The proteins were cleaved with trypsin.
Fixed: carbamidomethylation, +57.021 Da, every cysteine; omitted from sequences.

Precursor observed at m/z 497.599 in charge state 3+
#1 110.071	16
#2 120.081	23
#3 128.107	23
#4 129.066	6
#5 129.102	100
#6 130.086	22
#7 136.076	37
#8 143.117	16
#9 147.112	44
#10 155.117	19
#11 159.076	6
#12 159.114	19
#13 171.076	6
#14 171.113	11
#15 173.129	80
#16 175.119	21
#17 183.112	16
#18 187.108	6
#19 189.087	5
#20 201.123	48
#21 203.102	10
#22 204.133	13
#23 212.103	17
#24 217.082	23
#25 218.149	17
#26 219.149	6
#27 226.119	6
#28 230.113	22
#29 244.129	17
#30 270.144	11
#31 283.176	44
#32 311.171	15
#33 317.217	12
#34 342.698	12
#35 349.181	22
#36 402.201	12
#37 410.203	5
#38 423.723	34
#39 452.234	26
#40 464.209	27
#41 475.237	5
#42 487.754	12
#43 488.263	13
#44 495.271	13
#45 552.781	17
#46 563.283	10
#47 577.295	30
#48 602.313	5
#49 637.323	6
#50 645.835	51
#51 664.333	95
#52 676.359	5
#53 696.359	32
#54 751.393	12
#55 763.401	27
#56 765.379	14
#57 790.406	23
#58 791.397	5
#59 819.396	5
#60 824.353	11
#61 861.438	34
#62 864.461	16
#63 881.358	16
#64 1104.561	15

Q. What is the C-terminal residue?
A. R, that is, arginine.

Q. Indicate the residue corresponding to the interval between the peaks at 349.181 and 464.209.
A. Spacing 115.028 -> aspartate (D), residue mass 115.027.

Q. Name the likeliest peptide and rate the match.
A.
  VTSVDKANVLDSSR (confidence 0.99)

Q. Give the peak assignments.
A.
ion	m/z
y1	175.119
y3	349.181
y4	464.209
y5	577.295
y6	676.359
y7	790.406
y8	861.438
y9++	495.271
y10	1104.561
y10++	552.781
y11++	602.313
y12++	645.835
y13++	696.359
b2	201.123
y12-NH3++	637.323
b2-H2O	183.112
b3-H2O	270.144
b11-NH3++	563.283
a2	173.129

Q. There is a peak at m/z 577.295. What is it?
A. Assignment for m/z 577.295: y5, i.e. the last 5 residues (LDSSR), charge 1+.

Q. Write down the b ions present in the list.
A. b2.